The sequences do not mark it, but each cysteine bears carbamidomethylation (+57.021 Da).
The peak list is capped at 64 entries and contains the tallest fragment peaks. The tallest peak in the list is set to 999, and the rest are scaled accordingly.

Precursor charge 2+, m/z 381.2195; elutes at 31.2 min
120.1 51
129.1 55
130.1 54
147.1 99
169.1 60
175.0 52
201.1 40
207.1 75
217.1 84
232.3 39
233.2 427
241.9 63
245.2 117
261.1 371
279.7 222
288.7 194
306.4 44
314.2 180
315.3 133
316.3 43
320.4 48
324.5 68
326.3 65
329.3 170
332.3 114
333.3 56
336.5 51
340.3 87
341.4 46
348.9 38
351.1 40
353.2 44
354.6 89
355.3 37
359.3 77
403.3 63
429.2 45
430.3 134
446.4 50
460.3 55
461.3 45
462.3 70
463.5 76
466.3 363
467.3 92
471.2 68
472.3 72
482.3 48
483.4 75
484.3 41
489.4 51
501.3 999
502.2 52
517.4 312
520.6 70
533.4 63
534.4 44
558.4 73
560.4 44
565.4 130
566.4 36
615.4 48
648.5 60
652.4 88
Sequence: KMVAANK (85%); alternatively LFAAPSR (5%)
Different peptides fit this precursor.
Mods: none
Chemical formula: C32H60N10O9S
Calculated monoisotopic mass: 760.4265 Da
Precursor mass error: -2.8 ppm
Intensity explained: 32%
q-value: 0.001
Order taken from the database: K1-V3
Fragment annotation for the leading candidate:
- y_1+ +K, 147.1
- y_2+ +N, 261.1
- y_3+ +A, 332.3
- y_4+ +A, 403.3
- b_3+ +KMV, 359.3
- b_4+ +A, 430.3
- b_5+ +A, 501.3
- b_6+ +N, 615.4
- y_3-H2O+, 314.2
- a_2+, 232.3
- b_5+ iso1, 502.2

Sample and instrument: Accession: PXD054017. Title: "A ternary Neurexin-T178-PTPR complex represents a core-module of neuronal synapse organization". Species listed for the study: Mus musculus and Rattus norvegicus. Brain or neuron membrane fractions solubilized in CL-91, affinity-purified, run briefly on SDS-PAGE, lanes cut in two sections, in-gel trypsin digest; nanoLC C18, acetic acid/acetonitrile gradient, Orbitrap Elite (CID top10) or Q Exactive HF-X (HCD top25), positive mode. Protease for the digest: trypsin. Fragment tolerance: 0.5 m/z.